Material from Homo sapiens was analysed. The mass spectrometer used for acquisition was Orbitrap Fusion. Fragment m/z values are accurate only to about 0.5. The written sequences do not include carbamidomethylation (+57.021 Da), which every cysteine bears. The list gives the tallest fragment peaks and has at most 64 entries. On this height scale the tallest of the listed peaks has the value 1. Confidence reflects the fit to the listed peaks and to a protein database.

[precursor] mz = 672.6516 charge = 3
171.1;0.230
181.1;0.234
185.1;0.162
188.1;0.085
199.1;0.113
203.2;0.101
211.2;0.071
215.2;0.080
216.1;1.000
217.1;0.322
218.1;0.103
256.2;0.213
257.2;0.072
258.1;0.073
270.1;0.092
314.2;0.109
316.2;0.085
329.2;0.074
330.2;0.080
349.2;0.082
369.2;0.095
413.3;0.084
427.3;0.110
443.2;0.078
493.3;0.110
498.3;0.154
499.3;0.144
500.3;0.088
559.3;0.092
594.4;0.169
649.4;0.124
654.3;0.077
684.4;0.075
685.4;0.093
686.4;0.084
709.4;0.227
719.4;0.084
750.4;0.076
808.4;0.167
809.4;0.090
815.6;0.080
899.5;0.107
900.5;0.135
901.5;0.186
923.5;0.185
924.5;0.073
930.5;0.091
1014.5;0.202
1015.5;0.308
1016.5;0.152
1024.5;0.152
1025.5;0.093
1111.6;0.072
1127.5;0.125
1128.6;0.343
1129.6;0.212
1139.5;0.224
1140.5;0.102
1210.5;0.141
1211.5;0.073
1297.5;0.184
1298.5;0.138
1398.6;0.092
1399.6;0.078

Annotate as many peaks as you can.
y2 +DK[Label:13C(6)15N(2)] 270.1
y4 +SK[Label:13C(6)15N(2)] 493.3
y5 +T 594.4
y6 +D 709.4
y7 +V 808.4
y8 +D 923.5
y9 +T 1024.5
y10 +D 1139.5
y11 +A 1210.5
y12 +S 1297.5
y12^2 649.4
y13 +T 1398.6
y14^2 +T 750.4
b2 +GL 171.1
b3 +S 258.1
b7 719.4
b13^2 654.3
b4-17 369.2
y7 13C 809.4
y8 13C 924.5
y9 13C 1025.5
y10 13C 1140.5
y11 13C 1211.5
y12 13C 1298.5
y13 13C 1399.6

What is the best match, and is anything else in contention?
GLSQMTTSADTDVDTSK[Label:13C(6)15N(2)]DK[Label:13C(6)15N(2)]
Confidence: 0.99

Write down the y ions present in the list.
y2, y4, y5, y6, y7, y8, y9, y10, y11, y12, y13 and y14.

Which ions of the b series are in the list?
b2, b3, b7 and b13.

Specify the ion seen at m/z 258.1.
That's b3 at m/z 258.1, in other words the first 3 residues (GLS), charge 1+.

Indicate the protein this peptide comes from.
Beta-adducin (ADD2, P35612), residues 665 to 683.